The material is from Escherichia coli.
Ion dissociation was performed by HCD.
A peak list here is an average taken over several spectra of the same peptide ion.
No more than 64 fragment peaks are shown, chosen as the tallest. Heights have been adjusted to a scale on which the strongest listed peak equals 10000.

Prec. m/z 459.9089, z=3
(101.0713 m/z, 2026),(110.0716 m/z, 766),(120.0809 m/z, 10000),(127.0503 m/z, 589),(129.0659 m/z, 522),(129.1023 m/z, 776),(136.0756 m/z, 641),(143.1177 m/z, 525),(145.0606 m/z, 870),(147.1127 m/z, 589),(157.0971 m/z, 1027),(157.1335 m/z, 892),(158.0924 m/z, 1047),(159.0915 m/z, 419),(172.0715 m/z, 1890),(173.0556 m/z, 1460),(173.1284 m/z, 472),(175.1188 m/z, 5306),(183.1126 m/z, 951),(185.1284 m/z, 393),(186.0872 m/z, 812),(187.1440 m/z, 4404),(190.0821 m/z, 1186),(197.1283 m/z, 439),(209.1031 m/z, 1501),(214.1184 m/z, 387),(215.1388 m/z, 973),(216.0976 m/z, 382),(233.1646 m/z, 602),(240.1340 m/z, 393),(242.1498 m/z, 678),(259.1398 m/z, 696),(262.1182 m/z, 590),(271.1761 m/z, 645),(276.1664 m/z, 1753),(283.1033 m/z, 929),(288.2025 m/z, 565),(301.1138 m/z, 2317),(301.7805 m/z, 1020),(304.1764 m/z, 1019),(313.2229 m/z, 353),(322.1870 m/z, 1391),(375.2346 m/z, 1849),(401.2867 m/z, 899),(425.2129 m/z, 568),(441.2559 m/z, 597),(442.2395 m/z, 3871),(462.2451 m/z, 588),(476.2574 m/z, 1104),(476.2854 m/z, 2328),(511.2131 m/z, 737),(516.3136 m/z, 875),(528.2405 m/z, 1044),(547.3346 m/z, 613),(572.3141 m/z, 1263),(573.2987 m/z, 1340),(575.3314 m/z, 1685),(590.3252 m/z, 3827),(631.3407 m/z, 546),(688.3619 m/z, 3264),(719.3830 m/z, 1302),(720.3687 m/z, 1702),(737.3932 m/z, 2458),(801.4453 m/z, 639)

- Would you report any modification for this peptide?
  The answer is no.

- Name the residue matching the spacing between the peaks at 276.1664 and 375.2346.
  The distance between the peaks is 99.0682, which fits the residue mass of valine (V), 99.0684.

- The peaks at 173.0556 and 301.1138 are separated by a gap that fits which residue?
  The interval measures 128.0582 and matches glutamine (Q), residue mass 128.0586.

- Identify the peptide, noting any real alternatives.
  DGQVGAIFNTVTR (almost certain, 99%)

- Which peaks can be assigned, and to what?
  175.12 y1+, 276.17 y2+, 375.23 y3+, 476.29 y4+, 590.33 y5+, 737.39 y6+, 173.06 b2+, 301.11 b3+, 528.24 b6+, 158.09 y1-NH3+, 259.14 y2-NH3+, 572.31 y5-H2O+, 573.30 y5-NH3+, 719.38 y6-H2O+, 720.37 y6-NH3+, 283.10 b3-H2O+, 511.21 b6-NH3+, 145.06 a2+, 129.07 internal GA, 129.10 internal VG-CO, 157.10 internal VG, 157.13 internal AI-CO, 185.13 internal AI, 186.09 internal GQ, 216.10 internal NT, 242.15 internal GAI, 262.12 internal FN, 476.26 internal IFNT, 101.07 immonium Q, 120.08 immonium F

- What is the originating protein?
  Periplasmic beta-glucosidase (bglX, P33363), residues 74 to 86.

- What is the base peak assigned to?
  Identity of m/z 120.0809: immonium F - the immonium ion of phenylalanine.

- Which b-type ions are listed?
  b2, b3 and b6.

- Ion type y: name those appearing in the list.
  y1, y2, y3, y4, y5 and y6.